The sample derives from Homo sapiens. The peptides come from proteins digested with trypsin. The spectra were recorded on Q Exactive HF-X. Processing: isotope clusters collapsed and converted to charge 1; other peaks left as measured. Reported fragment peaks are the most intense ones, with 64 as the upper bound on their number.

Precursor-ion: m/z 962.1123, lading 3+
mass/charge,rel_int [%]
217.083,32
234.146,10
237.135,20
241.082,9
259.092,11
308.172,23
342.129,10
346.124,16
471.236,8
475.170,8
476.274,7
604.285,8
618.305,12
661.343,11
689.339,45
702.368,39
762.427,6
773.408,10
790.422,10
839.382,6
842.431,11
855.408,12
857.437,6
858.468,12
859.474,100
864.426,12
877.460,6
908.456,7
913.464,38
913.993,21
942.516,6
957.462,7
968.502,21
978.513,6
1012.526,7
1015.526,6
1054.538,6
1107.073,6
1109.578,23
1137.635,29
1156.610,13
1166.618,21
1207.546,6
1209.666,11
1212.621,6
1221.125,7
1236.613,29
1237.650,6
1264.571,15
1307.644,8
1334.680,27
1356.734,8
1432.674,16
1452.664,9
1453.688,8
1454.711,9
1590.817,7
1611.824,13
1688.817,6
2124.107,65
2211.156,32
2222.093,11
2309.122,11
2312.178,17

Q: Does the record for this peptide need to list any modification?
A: Yes, the peptide carries phosphorylation on S20.

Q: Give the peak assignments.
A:
ion	m/z
b2	217.08
y2	234.15
internal-EE-H2O	241.08
internal-EE	259.09
b3	346.12
b4	475.17
y4	476.27
y11(2+)	604.29
y6	702.37
y7	773.41
y8-H3PO4	842.43
y17-H3PO4(2+)	857.44
y9-H3PO4	913.46
y10-H3PO4	1012.53
y11-H3PO4	1109.58
y23-H3PO4(2+)	1156.61
y12-H3PO4	1166.62
y24-H3PO4(2+)	1221.13
y13-H3PO4	1237.65
y14	1432.67
b13	1452.66
y21-H3PO4	2124.11
y22-H3PO4	2211.16
y21	2222.09
y22	2309.12
y23-H3PO4	2312.18

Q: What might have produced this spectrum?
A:
1) SEEETSPLVTHQNPAGPVAS[Phospho]APELESK - confident

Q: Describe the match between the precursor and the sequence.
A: -0.9 ppm, based on a calculated m/z of 962.1131.

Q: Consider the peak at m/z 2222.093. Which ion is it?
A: mz=2222.093; ion=y21; description=the last 21 residues (PLVTHQNPAGPVASAPELESK), charge 1+

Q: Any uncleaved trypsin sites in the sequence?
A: The peptide contains none.

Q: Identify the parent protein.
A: Neutral amino acid transporter A (SLC1A4, P43007), residues 502 to 528.